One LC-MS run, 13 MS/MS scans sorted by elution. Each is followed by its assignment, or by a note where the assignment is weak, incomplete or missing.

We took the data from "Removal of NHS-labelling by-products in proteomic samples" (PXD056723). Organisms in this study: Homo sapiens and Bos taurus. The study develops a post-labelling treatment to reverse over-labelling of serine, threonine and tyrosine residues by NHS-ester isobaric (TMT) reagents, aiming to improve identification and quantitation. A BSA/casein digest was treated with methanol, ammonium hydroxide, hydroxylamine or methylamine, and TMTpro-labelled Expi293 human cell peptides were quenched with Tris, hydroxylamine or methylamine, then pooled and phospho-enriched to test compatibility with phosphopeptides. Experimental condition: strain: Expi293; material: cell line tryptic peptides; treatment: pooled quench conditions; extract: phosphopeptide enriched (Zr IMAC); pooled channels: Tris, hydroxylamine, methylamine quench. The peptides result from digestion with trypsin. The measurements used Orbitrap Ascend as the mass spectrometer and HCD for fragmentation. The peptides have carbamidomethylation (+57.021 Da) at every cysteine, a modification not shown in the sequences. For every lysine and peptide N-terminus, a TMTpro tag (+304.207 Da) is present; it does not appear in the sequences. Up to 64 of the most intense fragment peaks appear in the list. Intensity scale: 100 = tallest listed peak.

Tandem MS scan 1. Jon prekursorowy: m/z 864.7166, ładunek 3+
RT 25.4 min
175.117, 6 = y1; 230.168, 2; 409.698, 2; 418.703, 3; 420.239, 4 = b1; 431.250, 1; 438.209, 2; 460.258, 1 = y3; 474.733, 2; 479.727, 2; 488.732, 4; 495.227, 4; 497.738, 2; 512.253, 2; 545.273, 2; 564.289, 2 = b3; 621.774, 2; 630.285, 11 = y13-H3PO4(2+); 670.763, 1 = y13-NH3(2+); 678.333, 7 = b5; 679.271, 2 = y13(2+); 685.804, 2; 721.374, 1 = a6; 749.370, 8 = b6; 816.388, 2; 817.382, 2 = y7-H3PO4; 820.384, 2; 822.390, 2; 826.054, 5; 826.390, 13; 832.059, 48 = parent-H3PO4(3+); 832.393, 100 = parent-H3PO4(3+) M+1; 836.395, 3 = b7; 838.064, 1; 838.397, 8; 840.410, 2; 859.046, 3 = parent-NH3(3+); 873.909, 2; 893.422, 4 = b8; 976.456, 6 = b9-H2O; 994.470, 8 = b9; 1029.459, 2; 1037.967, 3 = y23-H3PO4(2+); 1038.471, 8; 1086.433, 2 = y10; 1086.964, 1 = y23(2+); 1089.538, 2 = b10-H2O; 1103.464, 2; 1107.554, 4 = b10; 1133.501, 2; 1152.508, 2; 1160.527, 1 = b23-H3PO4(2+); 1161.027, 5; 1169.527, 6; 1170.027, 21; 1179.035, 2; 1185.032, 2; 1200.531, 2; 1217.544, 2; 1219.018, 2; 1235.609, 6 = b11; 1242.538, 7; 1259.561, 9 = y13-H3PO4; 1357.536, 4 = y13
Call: DGSGGASGTLQPSSGGGS(ph)SNSRER - 30%; or DGSGGASGTLQPSSGGGSSNS(ph)RER - 30%; or DGSGGASGTLQPSSGGGSS(ph)NSRER - 30%
The fragments leave the site open.

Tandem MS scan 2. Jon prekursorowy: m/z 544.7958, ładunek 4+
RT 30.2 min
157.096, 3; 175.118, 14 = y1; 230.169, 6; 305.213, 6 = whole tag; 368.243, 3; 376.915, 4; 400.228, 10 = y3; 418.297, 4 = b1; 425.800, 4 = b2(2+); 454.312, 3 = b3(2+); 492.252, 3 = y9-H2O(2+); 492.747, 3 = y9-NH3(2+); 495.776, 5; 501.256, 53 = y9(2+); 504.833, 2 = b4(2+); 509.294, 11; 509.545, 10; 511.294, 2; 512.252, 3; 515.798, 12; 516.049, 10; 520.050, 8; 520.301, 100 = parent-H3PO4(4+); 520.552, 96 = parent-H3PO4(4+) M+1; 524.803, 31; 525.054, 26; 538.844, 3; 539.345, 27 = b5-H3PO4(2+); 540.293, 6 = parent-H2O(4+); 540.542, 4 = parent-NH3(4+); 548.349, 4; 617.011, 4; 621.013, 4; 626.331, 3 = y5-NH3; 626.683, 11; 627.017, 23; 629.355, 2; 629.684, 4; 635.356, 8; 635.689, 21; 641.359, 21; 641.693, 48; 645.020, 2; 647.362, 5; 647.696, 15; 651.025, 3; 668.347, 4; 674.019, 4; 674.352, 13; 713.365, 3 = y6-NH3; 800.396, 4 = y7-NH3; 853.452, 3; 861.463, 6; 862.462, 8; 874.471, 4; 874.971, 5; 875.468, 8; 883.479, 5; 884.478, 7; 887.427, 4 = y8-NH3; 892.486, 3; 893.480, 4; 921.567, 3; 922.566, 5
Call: LKGTS(ph)PSSSSRPQR - 95%
Matched intensity: 47%
Organism: Homo sapiens

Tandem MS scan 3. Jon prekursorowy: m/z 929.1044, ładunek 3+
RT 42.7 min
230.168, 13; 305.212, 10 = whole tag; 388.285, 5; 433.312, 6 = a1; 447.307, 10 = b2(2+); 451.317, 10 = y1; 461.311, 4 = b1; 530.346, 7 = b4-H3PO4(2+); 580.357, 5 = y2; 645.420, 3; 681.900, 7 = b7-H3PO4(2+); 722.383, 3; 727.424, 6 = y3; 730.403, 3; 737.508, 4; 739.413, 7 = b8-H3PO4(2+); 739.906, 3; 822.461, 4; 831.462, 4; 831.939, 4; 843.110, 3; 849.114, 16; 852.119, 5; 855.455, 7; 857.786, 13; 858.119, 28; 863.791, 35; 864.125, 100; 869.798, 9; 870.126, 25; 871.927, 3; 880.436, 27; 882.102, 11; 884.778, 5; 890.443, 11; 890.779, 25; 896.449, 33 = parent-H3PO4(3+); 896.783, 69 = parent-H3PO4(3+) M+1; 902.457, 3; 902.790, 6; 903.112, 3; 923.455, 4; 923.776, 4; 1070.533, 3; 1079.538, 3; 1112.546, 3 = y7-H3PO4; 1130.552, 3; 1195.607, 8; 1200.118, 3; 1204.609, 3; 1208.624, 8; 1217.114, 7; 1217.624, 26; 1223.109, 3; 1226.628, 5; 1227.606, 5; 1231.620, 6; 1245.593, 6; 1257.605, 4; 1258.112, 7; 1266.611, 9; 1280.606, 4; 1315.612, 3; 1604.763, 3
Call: RKPS(ph)TSDDS(ph)DSNFEK - 75%; or RKPS(ph)TSDDSDS(ph)NFEK - 10%; or RKPSTS(ph)DDS(ph)DSNFEK - 5%
The fragments leave the site open.
Organism: Homo sapiens

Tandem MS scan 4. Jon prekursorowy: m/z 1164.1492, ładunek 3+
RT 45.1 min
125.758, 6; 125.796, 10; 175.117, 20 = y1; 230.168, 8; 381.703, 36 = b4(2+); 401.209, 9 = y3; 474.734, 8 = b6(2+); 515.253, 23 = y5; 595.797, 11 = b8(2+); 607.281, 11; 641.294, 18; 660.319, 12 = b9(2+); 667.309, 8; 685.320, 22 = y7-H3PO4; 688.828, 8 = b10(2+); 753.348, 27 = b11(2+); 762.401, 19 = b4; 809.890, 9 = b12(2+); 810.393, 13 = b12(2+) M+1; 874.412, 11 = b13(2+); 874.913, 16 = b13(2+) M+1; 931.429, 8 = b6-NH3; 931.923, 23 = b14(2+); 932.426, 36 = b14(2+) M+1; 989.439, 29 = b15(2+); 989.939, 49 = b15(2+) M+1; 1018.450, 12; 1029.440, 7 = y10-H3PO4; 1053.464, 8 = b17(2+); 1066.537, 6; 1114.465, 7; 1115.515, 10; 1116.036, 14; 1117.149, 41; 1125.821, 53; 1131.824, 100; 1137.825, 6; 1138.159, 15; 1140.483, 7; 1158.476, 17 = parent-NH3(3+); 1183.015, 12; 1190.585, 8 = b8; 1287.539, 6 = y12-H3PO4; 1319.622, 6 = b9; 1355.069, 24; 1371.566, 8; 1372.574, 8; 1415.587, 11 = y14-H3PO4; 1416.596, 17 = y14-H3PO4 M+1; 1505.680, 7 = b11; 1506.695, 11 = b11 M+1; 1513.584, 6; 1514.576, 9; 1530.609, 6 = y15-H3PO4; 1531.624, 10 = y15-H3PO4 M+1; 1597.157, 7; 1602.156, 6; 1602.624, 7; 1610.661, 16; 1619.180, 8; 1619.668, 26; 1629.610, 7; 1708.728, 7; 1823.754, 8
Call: GREDGELEEGELEDDGAEETQDTS(ph)GGPER - 80%; or GREDGELEEGELEDDGAEETQDT(ph)SGGPER - 20%
The fragments leave the site open.
Organism: Bos taurus

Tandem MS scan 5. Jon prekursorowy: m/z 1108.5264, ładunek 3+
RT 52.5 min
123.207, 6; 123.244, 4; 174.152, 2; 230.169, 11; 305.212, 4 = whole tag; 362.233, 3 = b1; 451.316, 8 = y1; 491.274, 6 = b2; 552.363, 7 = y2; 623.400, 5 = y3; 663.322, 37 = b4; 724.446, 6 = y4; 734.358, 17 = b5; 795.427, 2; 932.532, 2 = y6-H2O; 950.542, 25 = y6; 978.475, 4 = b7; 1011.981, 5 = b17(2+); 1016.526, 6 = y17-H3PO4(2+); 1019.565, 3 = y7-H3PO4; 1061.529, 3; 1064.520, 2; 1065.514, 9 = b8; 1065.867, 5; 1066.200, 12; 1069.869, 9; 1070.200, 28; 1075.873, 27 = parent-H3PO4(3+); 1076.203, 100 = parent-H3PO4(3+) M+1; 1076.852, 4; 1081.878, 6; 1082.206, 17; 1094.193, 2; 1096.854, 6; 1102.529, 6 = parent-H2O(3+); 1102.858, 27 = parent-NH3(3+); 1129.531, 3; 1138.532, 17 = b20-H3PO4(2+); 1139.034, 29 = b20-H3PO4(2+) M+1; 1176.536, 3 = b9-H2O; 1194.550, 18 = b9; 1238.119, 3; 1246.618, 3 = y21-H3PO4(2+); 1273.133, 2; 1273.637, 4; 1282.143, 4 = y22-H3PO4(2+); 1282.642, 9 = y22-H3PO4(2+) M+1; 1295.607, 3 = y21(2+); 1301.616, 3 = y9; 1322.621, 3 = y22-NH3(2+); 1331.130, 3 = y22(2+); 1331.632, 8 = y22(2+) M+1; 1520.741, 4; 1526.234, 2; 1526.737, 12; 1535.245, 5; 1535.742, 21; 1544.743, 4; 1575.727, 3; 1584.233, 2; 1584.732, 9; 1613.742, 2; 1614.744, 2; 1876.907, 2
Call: GEGDAPFSEPGTTSTQRPSS(ph)PETATK - 95%
Matched intensity: 67%
Organism: Homo sapiens

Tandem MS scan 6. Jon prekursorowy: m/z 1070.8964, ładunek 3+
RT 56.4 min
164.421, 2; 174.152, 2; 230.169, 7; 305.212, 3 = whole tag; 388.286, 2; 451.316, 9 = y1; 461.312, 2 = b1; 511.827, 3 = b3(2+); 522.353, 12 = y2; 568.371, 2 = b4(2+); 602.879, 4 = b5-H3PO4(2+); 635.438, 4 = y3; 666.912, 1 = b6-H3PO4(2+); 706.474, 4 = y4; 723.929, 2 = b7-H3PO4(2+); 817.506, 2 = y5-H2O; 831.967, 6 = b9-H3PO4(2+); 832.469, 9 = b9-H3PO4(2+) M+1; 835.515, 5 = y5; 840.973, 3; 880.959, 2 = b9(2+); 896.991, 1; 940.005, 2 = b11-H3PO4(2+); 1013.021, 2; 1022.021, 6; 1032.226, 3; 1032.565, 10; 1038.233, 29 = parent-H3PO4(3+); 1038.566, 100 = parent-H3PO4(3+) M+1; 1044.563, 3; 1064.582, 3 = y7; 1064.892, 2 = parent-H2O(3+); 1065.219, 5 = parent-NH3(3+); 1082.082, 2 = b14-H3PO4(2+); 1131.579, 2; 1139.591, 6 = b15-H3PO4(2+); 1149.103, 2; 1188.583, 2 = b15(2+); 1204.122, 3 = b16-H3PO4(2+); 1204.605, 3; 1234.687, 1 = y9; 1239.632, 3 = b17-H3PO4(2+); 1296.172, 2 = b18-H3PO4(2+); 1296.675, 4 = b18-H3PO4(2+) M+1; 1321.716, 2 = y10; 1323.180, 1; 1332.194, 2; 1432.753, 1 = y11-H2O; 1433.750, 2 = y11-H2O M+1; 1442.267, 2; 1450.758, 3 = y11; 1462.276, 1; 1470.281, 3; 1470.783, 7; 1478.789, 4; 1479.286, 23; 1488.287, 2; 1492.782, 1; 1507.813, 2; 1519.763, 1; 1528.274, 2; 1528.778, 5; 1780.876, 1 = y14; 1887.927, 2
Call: RKELS(ph)QNTDESGLNDEAIAK - 99%
Matched intensity: 70%
Organism: Homo sapiens

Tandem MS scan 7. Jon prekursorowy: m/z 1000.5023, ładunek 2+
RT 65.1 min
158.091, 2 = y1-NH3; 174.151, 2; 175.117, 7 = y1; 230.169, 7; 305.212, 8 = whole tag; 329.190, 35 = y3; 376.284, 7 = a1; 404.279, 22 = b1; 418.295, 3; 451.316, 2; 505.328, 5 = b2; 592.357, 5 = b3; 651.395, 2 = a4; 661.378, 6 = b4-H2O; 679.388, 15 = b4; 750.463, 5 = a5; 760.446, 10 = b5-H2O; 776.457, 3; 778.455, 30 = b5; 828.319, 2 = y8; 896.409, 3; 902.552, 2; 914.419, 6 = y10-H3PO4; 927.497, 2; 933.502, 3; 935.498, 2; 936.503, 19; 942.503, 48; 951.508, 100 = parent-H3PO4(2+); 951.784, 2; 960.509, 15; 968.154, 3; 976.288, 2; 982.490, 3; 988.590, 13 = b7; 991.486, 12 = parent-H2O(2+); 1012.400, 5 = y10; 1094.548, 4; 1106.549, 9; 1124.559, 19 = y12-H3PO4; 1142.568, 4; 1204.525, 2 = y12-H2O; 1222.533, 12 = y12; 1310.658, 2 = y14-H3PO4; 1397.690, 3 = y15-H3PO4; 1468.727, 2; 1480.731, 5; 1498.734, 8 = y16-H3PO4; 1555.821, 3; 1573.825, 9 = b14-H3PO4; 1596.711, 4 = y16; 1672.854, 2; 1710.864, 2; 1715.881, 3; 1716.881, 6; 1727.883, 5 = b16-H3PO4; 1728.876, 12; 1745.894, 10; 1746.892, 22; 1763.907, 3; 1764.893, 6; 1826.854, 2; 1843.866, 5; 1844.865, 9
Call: VTSSVPLPSGSTSS(ph)PGR - 75%; or VTSSVPLPSGSTS(ph)SPGR - 10%; or VTSSVPLPSGS(ph)TSSPGR - 5%
The fragments leave the site open.
Organism: Homo sapiens

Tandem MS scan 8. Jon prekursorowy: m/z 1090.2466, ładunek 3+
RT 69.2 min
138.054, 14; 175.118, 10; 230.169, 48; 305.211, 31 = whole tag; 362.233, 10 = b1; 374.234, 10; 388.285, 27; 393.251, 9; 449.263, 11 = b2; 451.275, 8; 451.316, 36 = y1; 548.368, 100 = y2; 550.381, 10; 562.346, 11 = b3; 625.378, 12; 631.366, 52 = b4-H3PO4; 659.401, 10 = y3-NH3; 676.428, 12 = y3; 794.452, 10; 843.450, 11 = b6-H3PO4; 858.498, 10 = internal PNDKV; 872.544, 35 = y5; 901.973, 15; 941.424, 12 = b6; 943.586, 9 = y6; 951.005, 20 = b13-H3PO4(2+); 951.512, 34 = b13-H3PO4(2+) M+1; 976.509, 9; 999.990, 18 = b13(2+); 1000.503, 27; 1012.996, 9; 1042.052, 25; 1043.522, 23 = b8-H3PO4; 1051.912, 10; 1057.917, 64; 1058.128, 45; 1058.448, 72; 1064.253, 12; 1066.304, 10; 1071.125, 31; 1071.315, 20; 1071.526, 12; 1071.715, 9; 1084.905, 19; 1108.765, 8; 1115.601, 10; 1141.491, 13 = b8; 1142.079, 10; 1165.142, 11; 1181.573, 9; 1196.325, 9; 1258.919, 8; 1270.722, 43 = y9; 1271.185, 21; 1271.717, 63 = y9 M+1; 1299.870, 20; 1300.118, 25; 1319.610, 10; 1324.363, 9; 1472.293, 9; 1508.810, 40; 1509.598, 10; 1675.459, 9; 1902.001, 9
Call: GSIS(ph)PDAEPNDKVPETAPVQPK - 99%
Matched intensity: 42%
Organism: Homo sapiens

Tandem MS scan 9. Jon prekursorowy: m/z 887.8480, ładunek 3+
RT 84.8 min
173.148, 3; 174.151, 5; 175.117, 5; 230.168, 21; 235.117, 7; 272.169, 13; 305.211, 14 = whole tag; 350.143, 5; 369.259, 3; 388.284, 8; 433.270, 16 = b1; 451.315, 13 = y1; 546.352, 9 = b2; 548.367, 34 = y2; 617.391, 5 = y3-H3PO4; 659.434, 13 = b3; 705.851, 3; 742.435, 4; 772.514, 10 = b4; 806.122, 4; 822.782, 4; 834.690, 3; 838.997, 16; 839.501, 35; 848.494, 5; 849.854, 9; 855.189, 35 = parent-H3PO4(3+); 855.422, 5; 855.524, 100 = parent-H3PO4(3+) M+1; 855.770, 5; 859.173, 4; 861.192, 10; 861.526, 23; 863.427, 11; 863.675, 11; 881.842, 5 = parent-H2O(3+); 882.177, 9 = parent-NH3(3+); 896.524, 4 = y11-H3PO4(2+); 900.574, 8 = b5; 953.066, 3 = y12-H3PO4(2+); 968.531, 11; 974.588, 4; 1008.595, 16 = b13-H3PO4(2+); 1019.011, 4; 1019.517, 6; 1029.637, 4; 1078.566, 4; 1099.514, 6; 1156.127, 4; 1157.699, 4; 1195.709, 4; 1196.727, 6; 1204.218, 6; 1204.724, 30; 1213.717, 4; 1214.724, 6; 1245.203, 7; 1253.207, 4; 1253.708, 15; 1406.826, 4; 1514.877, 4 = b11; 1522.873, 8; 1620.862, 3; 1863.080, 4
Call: QLLLQQQTSGLKS(ph)PK - 95%
Matched intensity: 45%

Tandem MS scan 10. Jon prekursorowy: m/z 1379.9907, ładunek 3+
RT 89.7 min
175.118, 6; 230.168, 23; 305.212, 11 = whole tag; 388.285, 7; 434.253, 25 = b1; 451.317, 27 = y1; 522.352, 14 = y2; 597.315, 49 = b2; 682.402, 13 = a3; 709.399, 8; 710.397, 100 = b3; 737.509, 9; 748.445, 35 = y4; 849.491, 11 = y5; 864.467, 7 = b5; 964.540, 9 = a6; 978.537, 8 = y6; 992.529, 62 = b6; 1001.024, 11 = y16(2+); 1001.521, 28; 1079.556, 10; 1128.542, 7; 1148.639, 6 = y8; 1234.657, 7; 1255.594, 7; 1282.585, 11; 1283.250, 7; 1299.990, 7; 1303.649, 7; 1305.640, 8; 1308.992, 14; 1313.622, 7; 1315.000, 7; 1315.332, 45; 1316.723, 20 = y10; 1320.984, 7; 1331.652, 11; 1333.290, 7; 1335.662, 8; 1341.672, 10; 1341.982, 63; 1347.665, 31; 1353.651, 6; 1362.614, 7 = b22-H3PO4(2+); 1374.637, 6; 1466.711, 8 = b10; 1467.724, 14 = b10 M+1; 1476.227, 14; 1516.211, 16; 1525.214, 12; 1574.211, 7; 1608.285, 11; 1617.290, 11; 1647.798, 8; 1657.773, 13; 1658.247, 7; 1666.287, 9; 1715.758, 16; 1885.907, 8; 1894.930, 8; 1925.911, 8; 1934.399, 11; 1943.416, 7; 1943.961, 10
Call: EYIPGQPPLS(ph)QSSDSS(ph)PTRNSEPAGLETPEAK - 30%; or EYIPGQPPLS(ph)QS(ph)SDSSPTRNSEPAGLETPEAK - 15%; or EYIPGQPPLS(ph)QSS(ph)DSSPTRNSEPAGLETPEAK - 10%; or EYIPGQPPLS(ph)QSSDS(ph)SPTRNSEPAGLETPEAK - 10%
The fragments leave the site open.

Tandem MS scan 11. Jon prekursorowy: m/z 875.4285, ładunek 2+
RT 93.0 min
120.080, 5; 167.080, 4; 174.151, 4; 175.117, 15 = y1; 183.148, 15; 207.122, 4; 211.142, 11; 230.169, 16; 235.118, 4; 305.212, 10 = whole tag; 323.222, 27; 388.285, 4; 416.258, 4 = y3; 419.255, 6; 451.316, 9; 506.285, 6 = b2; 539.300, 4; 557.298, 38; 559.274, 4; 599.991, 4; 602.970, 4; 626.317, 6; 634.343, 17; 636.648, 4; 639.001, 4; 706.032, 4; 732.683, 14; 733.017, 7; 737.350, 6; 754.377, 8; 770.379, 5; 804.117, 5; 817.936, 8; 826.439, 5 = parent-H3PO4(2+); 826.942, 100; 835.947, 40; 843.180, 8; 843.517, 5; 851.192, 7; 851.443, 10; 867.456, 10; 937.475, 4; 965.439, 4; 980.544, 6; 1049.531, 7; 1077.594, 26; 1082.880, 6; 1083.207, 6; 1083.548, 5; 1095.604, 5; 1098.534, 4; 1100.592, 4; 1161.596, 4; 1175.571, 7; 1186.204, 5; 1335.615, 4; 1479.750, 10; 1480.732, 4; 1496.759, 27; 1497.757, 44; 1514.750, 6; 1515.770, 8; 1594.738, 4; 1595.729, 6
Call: SNS(ph)AWQIYLQR - 75%; or SNSAWQIY(ph)LQR - 10%
The fragments leave the site open.

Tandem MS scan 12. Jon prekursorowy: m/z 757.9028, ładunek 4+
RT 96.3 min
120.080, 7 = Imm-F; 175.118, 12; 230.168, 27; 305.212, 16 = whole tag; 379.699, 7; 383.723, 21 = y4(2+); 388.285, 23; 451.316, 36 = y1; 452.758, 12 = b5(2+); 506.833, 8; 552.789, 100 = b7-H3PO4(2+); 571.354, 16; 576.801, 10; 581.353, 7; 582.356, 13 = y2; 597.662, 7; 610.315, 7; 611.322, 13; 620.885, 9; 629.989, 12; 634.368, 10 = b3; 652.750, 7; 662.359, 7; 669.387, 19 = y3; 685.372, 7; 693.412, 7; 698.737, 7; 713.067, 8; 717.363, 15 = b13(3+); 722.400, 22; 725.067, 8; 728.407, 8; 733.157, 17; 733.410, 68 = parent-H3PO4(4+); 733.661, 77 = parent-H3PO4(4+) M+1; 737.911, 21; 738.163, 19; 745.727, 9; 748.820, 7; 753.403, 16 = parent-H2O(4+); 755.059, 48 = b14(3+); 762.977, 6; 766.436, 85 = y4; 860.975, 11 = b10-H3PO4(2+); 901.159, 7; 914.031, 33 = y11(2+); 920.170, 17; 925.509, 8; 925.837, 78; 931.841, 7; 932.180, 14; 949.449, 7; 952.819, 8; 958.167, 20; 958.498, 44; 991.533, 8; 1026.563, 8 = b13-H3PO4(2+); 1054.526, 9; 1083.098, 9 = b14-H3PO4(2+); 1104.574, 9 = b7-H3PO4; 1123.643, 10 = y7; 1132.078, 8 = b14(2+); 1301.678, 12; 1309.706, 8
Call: SLENRMS(ph)PSKSPFLPSMK - 99%
Matched intensity: 53%
Organism: Homo sapiens

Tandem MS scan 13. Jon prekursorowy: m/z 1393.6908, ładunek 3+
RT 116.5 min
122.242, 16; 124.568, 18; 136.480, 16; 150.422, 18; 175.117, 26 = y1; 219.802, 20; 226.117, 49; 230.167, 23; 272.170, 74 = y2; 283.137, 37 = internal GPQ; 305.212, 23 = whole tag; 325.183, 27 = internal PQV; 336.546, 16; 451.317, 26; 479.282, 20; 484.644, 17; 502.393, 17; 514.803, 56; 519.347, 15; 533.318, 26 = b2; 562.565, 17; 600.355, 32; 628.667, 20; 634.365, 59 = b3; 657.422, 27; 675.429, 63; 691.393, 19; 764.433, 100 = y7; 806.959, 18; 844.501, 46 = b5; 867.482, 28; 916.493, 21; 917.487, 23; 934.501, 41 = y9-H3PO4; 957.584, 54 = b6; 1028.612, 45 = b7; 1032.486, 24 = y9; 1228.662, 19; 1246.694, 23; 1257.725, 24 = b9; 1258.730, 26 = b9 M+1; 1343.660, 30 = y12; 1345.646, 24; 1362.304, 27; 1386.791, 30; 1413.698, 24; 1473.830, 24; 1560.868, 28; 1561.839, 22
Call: EVTPILAQTQSSGPQTSTTPQVLS(ph)PTITS(ph)PPNALPR - 40%; or EVTPILAQTQS(ph)SGPQTSTTPQVLSPTITS(ph)PPNALPR - 10%; or EVTPILAQTQSSGPQTSTT(ph)PQVLSPTITS(ph)PPNALPR - 10%; or EVTPILAQTQSS(ph)GPQTSTTPQVLSPTITS(ph)PPNALPR - 10%
The fragments leave the site open.